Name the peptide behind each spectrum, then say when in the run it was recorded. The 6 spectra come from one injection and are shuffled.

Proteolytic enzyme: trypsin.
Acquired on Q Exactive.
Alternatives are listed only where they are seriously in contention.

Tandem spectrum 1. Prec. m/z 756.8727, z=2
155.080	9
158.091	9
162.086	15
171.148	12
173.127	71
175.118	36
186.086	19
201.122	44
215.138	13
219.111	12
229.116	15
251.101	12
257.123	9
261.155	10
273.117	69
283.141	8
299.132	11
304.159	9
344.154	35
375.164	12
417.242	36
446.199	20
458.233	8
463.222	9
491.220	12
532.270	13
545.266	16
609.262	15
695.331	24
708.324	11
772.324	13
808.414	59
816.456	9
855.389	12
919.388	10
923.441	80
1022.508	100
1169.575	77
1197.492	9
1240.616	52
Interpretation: SGQAFVDLYDLER, probability 0.99
Labelled peaks: 158.091: y1-NH3, 175.118: y1, 186.086: int. GQ, 201.122: int. DL-CO, 219.111: int. AF, 229.116: int. DL, 257.123: int. GQA, 273.117: b3, 304.159: y2, 344.154: b4, 417.242: y3, 491.220: b5, 532.270: y4, 695.331: y5, 808.414: y6, 923.441: y7, 1022.508: y8, 1169.575: y9, 1240.616: y10
Recorded at 115.3 min

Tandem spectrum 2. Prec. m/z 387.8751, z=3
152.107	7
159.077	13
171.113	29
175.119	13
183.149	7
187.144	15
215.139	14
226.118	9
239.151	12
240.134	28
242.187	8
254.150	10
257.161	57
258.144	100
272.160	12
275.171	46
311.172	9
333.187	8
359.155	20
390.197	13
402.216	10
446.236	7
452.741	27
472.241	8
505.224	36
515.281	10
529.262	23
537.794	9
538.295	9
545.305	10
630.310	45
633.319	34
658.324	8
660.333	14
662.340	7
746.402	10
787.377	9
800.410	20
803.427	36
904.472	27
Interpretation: SGLTGLKDDQK, probability 0.99
Labelled peaks: 159.077: int. TG, 171.113: int. GL, 187.144: int. LT-CO, 215.139: int. LT, 240.134: b3-H2O, 242.187: int. LK, 254.150: int. GLT-H2O, 257.161: y2-H2O, 258.144: b3, 272.160: int. GLT, 275.171: y2, 359.155: int. KDD, 390.197: y3, 402.216: y7++, 452.741: y8++, 472.241: int. LKDD, 505.224: y4, 537.794: y10++, 538.295: y10++ isotope, 633.319: y5, 746.402: y6, 803.427: y7, 904.472: y8
Recorded at 31.7 min

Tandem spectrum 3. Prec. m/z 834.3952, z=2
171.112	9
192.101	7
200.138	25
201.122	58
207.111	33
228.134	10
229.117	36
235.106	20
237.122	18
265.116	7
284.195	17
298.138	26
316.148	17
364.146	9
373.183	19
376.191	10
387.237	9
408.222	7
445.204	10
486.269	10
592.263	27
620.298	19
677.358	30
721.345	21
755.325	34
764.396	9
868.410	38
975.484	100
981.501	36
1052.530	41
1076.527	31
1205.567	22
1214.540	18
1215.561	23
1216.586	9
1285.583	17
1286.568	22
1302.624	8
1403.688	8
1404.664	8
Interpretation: DISFETPNSPSAFQK, probability 0.99
Labelled peaks: 201.122: a2, 207.111: int. SF-CO, 229.117: b2, 235.106: int. SF, 298.138: b3-H2O, 316.148: b3, 364.146: int. SFE, 445.204: b4-H2O, 592.263: b5, 677.358: y6, 764.396: y7, 975.484: y9, 1076.527: y10, 1205.567: y11
Recorded at 89.7 min

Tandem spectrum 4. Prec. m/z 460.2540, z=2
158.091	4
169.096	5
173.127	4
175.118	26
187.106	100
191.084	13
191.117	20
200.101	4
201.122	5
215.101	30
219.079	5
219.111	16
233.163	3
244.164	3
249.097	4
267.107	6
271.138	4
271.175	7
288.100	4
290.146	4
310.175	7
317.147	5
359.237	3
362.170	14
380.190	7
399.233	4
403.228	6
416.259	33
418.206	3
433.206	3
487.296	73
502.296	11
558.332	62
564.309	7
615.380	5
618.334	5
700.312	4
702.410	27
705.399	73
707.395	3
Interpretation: DVFAAGAIR, probability 0.99
Labelled peaks: 158.091: y1-NH3, 175.118: y1, 187.106: a2, 191.117: int. FA-CO, 200.101: int. AAG, 215.101: b2, 219.111: int. FA, 271.138: int. AAGA, 271.175: y2-NH3, 290.146: int. FAA, 359.237: y3, 362.170: b3, 399.233: y4-NH3, 416.259: y4, 433.206: b4, 487.296: y5, 558.332: y6, 705.399: y7
Recorded at 72.2 min

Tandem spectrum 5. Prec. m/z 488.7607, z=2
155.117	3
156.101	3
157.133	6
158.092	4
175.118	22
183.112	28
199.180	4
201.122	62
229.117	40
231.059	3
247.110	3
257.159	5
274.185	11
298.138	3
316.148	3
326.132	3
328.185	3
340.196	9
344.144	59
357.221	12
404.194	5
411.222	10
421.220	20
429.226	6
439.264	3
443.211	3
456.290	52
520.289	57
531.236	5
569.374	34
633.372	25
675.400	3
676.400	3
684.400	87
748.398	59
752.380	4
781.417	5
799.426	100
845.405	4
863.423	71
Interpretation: IDDIVM(+15.99)VR, probability 0.99
Labelled peaks: 158.092: y1-NH3, 175.118: y1, 201.122: a2, 229.117: b2, 231.059: int. DD, 247.110: int. VM(+15.99), 257.159: y2-NH3, 274.185: y2, 316.148: a3, 326.132: b3-H2O, 328.185: int. DIV, 344.144: b3, 357.221: y3-CH4SO, 404.194: y3-NH3, 421.220: y3, 443.211: int. DDIV, 456.290: y4-CH4SO, 520.289: y4, 569.374: y5-CH4SO, 633.372: y5, 684.400: y6-CH4SO, 748.398: y6, 799.426: y7-CH4SO, 863.423: y7
Recorded at 63.8 min

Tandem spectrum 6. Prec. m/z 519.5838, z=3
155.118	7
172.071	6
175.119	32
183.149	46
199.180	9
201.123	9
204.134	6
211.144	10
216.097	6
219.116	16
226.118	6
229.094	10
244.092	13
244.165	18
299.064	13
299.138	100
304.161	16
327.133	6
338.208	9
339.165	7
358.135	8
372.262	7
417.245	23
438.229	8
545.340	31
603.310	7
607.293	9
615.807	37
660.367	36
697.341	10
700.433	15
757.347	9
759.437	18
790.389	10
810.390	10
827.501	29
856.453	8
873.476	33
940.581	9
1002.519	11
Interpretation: YYGGNENVDKIER, probability 0.99
Labelled peaks: 172.071: int. GN, 175.119: y1, 216.097: int. NE-CO, 229.094: int. GGN, 244.092: int. NE, 299.138: a2, 304.161: y2, 327.133: b2, 358.135: int. NEN, 417.245: y3, 545.340: y4, 607.293: y11-NH3++, 615.807: y11++, 660.367: y5, 697.341: y12++, 759.437: y6, 856.453: y7-NH3, 873.476: y7, 1002.519: y8
Recorded at 47.3 min